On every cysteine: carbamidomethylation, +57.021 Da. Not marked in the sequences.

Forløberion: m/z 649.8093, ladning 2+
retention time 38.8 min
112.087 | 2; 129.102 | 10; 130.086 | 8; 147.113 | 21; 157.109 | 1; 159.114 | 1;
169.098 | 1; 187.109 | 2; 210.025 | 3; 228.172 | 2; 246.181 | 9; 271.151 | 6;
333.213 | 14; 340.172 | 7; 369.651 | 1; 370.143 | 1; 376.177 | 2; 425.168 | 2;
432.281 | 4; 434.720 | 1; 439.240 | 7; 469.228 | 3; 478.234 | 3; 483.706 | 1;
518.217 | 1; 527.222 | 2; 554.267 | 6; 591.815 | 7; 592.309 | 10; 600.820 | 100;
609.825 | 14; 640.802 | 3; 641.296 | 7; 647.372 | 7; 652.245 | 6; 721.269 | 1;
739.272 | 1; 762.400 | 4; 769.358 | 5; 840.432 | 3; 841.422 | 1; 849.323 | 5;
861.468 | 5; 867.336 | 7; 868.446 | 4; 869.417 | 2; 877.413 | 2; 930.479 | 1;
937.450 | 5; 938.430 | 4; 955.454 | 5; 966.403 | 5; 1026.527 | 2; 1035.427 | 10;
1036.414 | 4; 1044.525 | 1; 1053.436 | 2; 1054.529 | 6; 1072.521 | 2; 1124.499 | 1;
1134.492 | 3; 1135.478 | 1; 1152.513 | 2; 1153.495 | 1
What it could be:
1. RNS(ph)VDSQVSVK | 99%
Modified residues: phosphorylation on S3
Chemical formula: C49H88N17O22P
Theoretical neutral mass: 1297.6027 Da
Share of listed intensity explained: 82%
Bonds covered: 9 of 10
Protein: Protein smoothened (smo, P91682)
Observed mass: 1297.604 Da
Explained peaks:
  112.087 imm. R-17
  129.102 y1-18
  130.086 y1-17
  147.113 y1
  159.114 int VS-28
  169.098 int VS-18
  187.109 int VS
  228.172 y2-18
  246.181 y2
  271.151 b2
  333.213 y3
  340.172 b3-98
  370.143 b6^2
  425.168 b7-18^2
  432.281 y4
  434.720 b8-98^2
  439.240 b4-98
  478.234 b9-98^2
  483.706 b8^2
  518.217 b9-18^2
  527.222 b9^2
  554.267 b5-98
  600.820 p-98^2
  640.802 p-18^2
  641.296 p-17^2
  647.372 y6
  652.245 b5
  721.269 b6-18
  739.272 b6
  762.400 y7
  769.358 b7-98
  849.323 b7-18
  861.468 y8
  867.336 b7
  955.454 b9-98
  966.403 b8
  1035.427 b9-18
  1036.414 b9-17
  1044.525 y10-98
  1053.436 b9
  1054.529 b10-98
  1124.499 y10-18
  1134.492 b10-18
  1135.478 b10-17
  1152.513 b10

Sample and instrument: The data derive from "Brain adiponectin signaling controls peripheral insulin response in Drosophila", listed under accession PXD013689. The sample was obtained from Drosophila melanogaster. Anti-Myc µMACS immunoprecipitation from whole larval lysate, SDS elution, trypsin digestion, nanoLC-MS/MS on EASY-nLC 1000 with Q Exactive Plus; Mascot/Proline identification, spectral-count quantification with an edgeR negative-binomial test. Experimental condition: material: whole larvae lysate; extract: anti-Myc immunoprecipitation. Cleavage enzyme: trypsin.